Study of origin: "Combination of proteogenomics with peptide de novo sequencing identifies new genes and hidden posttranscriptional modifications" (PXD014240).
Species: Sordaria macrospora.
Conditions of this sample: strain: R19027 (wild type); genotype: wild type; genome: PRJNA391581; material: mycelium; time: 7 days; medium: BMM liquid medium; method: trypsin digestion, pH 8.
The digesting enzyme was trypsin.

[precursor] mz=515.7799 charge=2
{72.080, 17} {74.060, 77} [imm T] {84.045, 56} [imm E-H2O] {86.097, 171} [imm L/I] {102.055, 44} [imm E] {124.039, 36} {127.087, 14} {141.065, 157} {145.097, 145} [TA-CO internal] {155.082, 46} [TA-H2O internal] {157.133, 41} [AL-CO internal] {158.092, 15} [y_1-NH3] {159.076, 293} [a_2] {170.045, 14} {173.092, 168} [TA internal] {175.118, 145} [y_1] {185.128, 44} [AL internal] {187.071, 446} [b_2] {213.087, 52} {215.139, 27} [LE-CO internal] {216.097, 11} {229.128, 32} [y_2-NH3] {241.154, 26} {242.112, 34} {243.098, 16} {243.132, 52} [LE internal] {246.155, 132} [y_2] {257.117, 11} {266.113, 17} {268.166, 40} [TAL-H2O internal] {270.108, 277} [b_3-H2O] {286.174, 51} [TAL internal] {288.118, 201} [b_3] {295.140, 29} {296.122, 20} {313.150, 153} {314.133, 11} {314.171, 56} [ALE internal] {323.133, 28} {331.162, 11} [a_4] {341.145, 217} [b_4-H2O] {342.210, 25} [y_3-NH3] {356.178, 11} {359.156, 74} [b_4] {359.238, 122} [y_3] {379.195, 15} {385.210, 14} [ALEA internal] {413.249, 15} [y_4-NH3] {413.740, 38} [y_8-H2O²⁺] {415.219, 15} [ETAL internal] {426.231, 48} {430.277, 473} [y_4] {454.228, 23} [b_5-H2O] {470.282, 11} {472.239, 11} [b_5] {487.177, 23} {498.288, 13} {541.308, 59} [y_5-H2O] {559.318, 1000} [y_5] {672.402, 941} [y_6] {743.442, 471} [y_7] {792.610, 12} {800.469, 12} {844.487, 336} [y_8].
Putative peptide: GETALEALAR (0.99)
PTMs: none; Theoretical neutral mass: 1029.5455 Da; Precursor error: -0.2 ppm; Matched intensity: 89%; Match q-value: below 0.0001; From protein: GYF domain-containing protein (SMACR_04188, A0A8S8ZHM6); Location: 323-332